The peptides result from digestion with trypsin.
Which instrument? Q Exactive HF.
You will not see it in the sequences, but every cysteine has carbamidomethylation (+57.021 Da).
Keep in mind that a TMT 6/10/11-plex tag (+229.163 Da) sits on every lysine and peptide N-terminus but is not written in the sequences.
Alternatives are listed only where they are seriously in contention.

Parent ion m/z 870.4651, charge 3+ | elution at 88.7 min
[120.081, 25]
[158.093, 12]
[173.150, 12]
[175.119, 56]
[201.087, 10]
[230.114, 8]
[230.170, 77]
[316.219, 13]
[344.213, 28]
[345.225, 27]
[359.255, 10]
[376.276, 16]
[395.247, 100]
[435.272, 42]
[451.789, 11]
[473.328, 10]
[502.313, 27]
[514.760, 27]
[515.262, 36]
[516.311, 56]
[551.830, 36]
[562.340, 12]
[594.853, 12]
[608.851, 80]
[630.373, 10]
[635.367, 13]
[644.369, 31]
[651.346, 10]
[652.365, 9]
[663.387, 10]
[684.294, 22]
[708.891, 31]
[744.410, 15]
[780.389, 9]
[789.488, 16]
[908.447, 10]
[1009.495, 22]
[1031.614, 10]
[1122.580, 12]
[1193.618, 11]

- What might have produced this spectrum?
  KSDLEANAEALTQETDFLR
Confidence: 99%

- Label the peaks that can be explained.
  y1 175.12, y3 435.27, y5 651.35, y6 780.39, y7 908.45, y8 1009.50, y9 1122.58, y10 1193.62, b3 789.49, b3(2+) 395.25, b4(2+) 451.79, b5 1031.61, b5(2+) 516.31, b6(2+) 551.83, b7(2+) 608.85, b8(2+) 644.37, b9(2+) 708.89, b10(2+) 744.41, y1-17 158.09, b8-18(2+) 635.37, internal-EA 201.09, internal-TQ 230.11, immonium F 120.08, intact tag 230.17

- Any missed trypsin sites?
  1: after K1.

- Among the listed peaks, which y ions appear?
  y1, y3, y5, y6, y7, y8, y9 and y10.

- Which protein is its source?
  Keratin, type II cuticular Hb1 (Krt81, Q9ERE2), residues 222 to 240; it is shared, with other genes numbering 3.

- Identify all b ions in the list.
  b3, b4, b5, b6, b7, b8, b9 and b10.